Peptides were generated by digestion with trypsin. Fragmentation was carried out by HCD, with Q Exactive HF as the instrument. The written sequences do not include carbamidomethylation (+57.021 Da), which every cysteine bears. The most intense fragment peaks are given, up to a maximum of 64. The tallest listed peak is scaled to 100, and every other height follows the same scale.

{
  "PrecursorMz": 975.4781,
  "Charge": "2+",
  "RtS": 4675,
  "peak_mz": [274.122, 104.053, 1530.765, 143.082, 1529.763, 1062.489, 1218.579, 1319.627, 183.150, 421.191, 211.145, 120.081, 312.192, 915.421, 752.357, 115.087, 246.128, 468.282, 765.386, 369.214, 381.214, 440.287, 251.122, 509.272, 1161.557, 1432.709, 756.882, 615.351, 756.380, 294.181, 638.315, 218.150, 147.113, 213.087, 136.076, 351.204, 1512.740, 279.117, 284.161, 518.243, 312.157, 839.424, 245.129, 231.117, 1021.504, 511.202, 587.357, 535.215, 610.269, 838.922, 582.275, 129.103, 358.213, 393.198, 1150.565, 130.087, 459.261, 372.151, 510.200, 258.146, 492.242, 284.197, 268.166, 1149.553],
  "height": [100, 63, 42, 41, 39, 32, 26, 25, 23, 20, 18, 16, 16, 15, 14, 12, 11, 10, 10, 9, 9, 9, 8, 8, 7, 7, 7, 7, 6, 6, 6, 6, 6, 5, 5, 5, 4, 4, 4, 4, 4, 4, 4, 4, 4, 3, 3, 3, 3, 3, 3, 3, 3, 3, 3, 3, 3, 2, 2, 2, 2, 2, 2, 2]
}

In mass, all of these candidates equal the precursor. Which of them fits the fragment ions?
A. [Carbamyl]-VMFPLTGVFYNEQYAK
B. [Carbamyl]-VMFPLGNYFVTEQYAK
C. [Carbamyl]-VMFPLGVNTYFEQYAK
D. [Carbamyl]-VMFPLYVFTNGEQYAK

A fits best. Ion matches (b and y): 19 for A, 14 for B, 15 for C and 14 for D.

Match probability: 0.90
Peak annotations:
  147.11 y1 +K
  218.15 y2 +A
  381.21 y3 +Y
  509.27 y4 +Q
  638.32 y5 +E
  752.36 y6 +N
  915.42 y7 +Y
  1062.49 y8 +F
  1161.56 y9 +V
  1218.58 y10 +G
  1319.63 y11 +T
  1432.71 y12 +L
  1529.76 y13 +P
  765.39 y13^2+
  838.92 y14^2+ +F
  143.08 b1 +[Carbamyl]-V
  274.12 b2 +M
  421.19 b3 +F
  518.24 b4 +P
  129.10 y1-18
  130.09 y1-17
  492.24 y4-17
  1512.74 y13-17
  756.38 y13-18^2+
  115.09 a1
  246.13 a2
  393.20 a3
  183.15 int PL-28
  211.15 int PL
  245.13 int FP
  251.12 int MF-28
  258.15 int TGV
  279.12 int MF
  294.18 int PLT-18
  312.19 int PLT
  358.21 int FPL
  369.21 int PLTG
  372.15 int NEQ
  459.26 int FPLT
  468.28 int PLTGV
  535.22 int YNEQ
  615.35 int PLTGVF
  104.05 immonium M
  120.08 immonium F
  136.08 immonium Y
  756.88 y13-18^2+ 13C
  839.42 y14^2+ 13C
  1530.77 y13 13C